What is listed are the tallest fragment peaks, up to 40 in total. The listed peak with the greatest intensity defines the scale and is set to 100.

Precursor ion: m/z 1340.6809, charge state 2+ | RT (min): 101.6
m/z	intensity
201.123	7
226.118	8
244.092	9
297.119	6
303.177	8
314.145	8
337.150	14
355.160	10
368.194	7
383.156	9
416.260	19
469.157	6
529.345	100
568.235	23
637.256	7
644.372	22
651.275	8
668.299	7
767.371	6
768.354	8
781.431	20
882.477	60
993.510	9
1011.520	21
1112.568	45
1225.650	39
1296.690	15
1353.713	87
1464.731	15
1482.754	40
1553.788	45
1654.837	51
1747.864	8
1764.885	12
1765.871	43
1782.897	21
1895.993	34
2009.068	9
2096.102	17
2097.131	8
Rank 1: NAQDGVSLIQTAEGALTETHDILQR
Certainty: 0.99
PTMs: none
Molecular formula: C112H186N34O42
Monoisotopic mass: 2679.3464 Da
Precursor error: +0.3 ppm
Explained intensity: 90%
Source protein: Flagellin (BG04_3376, A0A0B6A9C8)
Protein's organism: Priestia megaterium
Observed mass: 2679.347 Da
Order not shown by the fragments: N1-Q3, D4-V6, Q24-R25
Ions assigned: y2 303.18 | y3 416.26 | y4 529.35 | y5 644.37 | y6 781.43 | y7 882.48 | y8 1011.52 | y9 1112.57 | y10 1225.65 | y11 1296.69 | y12 1353.71 | y13 1482.75 | y14 1553.79 | y15 1654.84 | y16 1782.90 | y17 1895.99 | y18 2009.07 | y19 2096.10 | b3 314.15 | y8-H2O 993.51 | y13-H2O 1464.73 | y16-H2O 1764.89 | y16-NH3 1765.87 | b3-NH3 297.12 | b6-NH3 568.24 | b8-H2O 767.37 | b8-NH3 768.35 | internal-SL 201.12 | internal-QD 244.09

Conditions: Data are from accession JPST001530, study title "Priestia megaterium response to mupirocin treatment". Sampled organism(s): Priestia megaterium NBRC 15308 = ATCC 14581. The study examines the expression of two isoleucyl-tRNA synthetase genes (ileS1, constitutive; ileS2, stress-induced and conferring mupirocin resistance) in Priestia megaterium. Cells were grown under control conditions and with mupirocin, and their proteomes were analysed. Digested with trypsin. Mass spectrometer used: Q Exactive.